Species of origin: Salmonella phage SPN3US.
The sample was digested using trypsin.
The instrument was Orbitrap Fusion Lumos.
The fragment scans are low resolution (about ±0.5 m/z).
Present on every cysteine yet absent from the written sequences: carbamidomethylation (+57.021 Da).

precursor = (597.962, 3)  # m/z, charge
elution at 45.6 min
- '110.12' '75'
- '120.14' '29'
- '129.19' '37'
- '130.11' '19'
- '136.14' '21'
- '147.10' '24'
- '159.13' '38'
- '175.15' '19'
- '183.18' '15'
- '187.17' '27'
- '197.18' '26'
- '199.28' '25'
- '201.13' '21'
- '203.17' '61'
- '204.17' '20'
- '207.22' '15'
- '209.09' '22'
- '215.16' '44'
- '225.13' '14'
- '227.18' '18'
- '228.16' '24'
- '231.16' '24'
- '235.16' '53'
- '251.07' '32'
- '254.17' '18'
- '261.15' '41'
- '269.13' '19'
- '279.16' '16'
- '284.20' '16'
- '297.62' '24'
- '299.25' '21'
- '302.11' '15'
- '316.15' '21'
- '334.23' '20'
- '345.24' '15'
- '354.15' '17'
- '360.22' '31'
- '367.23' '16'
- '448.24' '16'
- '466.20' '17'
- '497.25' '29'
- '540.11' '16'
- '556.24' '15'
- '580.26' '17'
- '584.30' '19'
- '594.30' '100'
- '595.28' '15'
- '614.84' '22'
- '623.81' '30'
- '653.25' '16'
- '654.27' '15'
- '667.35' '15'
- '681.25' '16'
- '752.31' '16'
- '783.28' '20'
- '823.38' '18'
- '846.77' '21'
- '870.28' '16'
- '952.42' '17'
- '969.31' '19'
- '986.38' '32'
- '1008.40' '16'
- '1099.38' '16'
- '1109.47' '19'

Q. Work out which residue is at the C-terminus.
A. K, that is, lysine.

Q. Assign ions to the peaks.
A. 594.30 -> y5 | 110.12 -> imm H | 261.15 -> y2 | 159.13 -> a2 | 129.19 -> y1-H2O | 360.22 -> y3 | 623.81 -> y11²⁺ | 497.25 -> y4 | 187.17 -> b2 | 297.62 -> y5²⁺ | 147.10 -> y1 | 846.77 -> y15²⁺ | 1109.47 -> y10 | 823.38 -> b15²⁺ or b8-H2O | 284.20 -> b3-H2O | 1008.40 -> y9 | 302.11 -> b3 | 595.28 -> y5 isotope

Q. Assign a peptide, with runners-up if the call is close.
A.
  VSDIMHTGDEIPHVNK | 99%

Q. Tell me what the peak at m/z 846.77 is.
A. The peak at m/z 846.77 comes from y15²⁺, that is, the last 15 residues (SDIMHTGDEIPHVNK), charge 2+.